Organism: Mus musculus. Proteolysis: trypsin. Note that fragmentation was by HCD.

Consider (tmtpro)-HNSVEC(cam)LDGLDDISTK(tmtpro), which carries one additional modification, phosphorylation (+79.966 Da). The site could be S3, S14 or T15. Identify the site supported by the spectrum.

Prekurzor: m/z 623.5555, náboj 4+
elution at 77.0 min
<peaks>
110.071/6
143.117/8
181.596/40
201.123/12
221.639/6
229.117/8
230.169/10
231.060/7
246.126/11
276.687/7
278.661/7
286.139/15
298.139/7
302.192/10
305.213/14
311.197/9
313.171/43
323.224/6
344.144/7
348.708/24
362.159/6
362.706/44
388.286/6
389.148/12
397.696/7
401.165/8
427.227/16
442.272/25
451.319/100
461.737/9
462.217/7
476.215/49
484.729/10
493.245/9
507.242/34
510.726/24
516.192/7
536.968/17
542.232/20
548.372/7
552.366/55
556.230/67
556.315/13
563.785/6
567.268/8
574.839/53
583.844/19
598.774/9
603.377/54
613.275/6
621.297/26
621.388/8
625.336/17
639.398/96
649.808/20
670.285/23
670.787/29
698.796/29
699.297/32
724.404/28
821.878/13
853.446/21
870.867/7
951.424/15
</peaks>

With the modification on S3 there is a fit to b5(2+) at 476.215, b6(2+) at 556.230 and y3 at 639.398; with it on S14 there is not. Take y2 at 552.366, b6(2+) at 556.230 and y3 at 639.398: this evidence fits S3 and not T15. S3 bears the modification, and the peptide is (tmtpro)-HNS(ph)VEC(cam)LDGLDDISTK(tmtpro).

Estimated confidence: almost certain, 99%
Peak annotations:
451.319: y1
552.366: y2
276.687: y2(2+)
639.398: y3
484.729: y14(4+)
442.272: b1
221.639: b1(2+)
556.315: b2
278.661: b2(2+)
362.159: b3(2+)
951.424: b5
476.215: b5(2+)
556.230: b6(2+)
670.285: b8(2+)
698.796: b9(2+)
621.388: y3-H2O
311.197: y3-H2O(2+)
625.336: b3-H3PO4
313.171: b3-H3PO4(2+)
724.404: b4-H3PO4
362.706: b4-H3PO4(2+)
853.446: b5-H3PO4
427.227: b5-H3PO4(2+)
507.242: b6-H3PO4(2+)
563.785: b7-H3PO4(2+)
621.297: b8-H3PO4(2+)
649.808: b9-H3PO4(2+)
201.123: int IS
229.117: int VE
231.060: int DD
286.139: int LDG
344.144: int LDD
389.148: int VEC(cam)
401.165: int DGLD
110.071: Imm-H
305.213: intact tag
670.787: b8(2+) isotope
699.297: b9(2+) isotope